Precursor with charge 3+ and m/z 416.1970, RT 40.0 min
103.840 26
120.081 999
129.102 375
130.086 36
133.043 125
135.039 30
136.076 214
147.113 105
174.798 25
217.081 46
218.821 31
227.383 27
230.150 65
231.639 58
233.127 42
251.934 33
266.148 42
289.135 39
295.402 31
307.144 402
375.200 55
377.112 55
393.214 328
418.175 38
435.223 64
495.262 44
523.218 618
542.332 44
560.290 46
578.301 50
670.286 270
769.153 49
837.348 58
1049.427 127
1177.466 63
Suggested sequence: TKYPSFSEC[Carbamidomethyl]K (almost certain, 99%)
Mods: carbamidomethylation on C9
Elemental formula: C55H83N13O18S
Calculated mass: 1245.5700 Da
Error: -0.6 ppm
Matched intensity: 82%
Species: Drosophila melanogaster
Precursor neutral mass: 1245.569 Da
Peak assignments:
147.113,y1
307.144,y2
523.218,y4
670.286,y5
230.150,b2
393.214,b3
129.102,y1-H2O
130.086,y1-NH3
289.135,y2-H2O
418.175,y3-H2O
837.348,y7-NH3
375.200,b3-H2O
217.081,internal-SE
377.112,internal-SEC[Carbamidomethyl]
120.081,imm F
133.043,imm C(cam)
136.076,imm Y

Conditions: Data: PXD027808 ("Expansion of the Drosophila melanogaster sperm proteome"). Sample origin: Drosophila melanogaster. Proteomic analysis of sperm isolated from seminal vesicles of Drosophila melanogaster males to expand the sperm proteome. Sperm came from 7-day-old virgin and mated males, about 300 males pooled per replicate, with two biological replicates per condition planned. Sample details: strain: w1118; material: sperm from seminal vesicles; time: 7 days old; medium: cornmeal medium. The sample was digested using trypsin. Analysis was carried out on Q Exactive.